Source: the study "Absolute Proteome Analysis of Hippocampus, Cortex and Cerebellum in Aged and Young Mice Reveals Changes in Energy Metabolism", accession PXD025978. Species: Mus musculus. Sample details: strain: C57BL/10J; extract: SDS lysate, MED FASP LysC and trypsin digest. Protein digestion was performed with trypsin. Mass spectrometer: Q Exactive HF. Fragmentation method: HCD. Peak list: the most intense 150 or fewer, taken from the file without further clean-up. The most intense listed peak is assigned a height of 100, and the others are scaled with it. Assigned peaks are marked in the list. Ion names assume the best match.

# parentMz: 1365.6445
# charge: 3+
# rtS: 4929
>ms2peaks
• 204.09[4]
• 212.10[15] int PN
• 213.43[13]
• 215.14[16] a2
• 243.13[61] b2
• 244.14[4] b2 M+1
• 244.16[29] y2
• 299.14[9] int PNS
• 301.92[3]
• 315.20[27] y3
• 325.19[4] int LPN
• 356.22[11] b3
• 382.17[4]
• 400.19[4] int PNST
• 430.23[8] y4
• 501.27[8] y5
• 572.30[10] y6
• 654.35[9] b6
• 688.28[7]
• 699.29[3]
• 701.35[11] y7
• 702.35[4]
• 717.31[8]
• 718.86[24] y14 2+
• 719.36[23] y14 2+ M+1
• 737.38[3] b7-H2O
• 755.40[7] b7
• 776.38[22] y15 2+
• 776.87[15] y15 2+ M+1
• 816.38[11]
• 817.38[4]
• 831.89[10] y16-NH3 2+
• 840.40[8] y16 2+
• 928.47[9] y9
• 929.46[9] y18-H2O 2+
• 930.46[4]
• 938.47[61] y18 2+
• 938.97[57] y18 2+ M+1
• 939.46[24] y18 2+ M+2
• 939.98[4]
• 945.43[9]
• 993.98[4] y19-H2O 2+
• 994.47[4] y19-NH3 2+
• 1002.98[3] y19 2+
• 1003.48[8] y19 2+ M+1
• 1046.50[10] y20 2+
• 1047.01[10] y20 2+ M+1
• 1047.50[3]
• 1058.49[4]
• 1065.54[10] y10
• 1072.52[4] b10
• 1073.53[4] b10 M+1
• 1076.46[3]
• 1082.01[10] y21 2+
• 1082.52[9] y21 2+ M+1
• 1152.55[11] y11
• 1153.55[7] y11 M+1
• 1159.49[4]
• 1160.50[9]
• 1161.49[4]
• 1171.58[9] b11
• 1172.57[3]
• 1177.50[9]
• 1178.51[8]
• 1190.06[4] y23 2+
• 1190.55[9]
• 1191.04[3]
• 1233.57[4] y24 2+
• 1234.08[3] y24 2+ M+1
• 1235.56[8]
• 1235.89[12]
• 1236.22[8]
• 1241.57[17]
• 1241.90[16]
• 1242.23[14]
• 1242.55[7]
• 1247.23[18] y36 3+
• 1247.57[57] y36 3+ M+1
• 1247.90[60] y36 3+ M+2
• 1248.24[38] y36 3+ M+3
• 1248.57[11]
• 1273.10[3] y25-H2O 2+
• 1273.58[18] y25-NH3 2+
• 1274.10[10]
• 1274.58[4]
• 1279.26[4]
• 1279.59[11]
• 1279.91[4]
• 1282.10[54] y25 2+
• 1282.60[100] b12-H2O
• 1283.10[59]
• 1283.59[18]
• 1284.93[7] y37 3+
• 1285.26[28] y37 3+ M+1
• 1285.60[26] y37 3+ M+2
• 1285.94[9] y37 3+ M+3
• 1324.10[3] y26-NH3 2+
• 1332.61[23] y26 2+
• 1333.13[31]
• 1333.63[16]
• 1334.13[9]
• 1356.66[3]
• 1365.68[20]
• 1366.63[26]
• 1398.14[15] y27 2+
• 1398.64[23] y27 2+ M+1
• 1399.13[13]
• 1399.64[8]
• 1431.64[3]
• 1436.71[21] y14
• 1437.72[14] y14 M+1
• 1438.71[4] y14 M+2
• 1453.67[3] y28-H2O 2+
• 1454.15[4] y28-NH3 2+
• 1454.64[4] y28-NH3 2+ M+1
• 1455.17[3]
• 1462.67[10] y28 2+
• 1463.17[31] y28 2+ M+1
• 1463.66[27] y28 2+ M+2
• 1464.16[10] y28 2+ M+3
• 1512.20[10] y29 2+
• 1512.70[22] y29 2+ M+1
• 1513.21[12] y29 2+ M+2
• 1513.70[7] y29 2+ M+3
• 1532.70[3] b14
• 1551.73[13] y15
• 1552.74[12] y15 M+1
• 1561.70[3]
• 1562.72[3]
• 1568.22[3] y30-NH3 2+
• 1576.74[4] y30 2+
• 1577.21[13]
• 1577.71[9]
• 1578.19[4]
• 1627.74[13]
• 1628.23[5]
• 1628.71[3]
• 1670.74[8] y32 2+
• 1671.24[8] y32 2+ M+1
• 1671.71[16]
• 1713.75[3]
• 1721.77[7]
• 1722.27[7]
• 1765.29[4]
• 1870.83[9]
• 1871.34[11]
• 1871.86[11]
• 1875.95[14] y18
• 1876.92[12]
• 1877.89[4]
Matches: {"IELPNSTSTEVEMTPSSEASEPVQN(+0.98)GNLSHNIEAADAPK": "confident, 99%"}
Elemental formula: C170H272N46O69S | Mass error: +5.0 ppm | Share of listed intensity explained: 69% | Bonds covered: 28 of 38 | Neutral mass: 4093.912 Da | Order taken from the database: I1-E2, P4-S6, S8-T9, S17-E18, P22-V23, G26-L28, N31-I32, P38-K39